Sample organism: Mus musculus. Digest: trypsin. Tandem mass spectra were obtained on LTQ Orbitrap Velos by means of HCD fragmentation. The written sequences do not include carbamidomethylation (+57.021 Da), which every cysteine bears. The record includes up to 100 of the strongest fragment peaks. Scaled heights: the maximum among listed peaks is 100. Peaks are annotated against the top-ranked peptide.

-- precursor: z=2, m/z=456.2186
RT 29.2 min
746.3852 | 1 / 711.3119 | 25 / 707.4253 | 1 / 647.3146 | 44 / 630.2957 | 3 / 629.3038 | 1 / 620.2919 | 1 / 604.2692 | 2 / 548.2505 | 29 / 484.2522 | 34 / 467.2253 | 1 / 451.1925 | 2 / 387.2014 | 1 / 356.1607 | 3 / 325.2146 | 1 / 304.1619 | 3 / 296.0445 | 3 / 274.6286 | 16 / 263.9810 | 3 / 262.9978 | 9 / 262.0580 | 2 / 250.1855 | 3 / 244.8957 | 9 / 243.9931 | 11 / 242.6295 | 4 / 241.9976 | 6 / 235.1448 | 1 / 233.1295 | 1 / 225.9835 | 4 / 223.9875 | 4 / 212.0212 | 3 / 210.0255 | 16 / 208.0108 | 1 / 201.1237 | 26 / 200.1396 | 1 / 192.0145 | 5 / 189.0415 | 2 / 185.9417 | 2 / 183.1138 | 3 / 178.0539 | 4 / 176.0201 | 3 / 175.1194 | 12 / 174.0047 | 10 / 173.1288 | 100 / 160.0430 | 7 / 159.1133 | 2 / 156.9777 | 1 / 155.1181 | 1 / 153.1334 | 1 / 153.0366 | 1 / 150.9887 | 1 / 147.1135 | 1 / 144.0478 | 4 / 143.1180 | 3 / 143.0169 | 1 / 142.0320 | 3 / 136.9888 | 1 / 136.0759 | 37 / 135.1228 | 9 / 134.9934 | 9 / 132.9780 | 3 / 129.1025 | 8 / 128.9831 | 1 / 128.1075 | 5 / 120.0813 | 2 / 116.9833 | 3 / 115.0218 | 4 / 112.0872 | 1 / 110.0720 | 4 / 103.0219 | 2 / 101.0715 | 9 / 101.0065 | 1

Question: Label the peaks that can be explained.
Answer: 175.1194 (y1+ +R) | 304.1619 (y2+ +E) | 451.1925 (y3+ +M(ox)) | 548.2505 (y4+ +P) | 274.6286 (y4++) | 711.3119 (y5+ +Y) | 356.1607 (y5++) | 201.1237 (b2+ +TV) | 387.2014 (y3-CH4SO+) | 484.2522 (y4-CH4SO+) | 242.6295 (y4-CH4SO++) | 647.3146 (y5-CH4SO+) | 746.3852 (y6-CH4SO+) | 183.1138 (b2-H2O+) | 173.1288 (a2+) | 112.0872 (imm(R-NH3)) | 136.0759 (imm(Y))

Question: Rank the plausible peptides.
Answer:
1. TVYPM(ox)ER (confidence 98%)

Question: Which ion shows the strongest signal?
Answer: m/z 173.1288 is identified as a2+, representing the first 2 residues (TV), charge 1+, minus CO.

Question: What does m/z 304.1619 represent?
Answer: Peak at m/z 304.1619, assigned y2+: the last 2 residues (ER), charge 1+.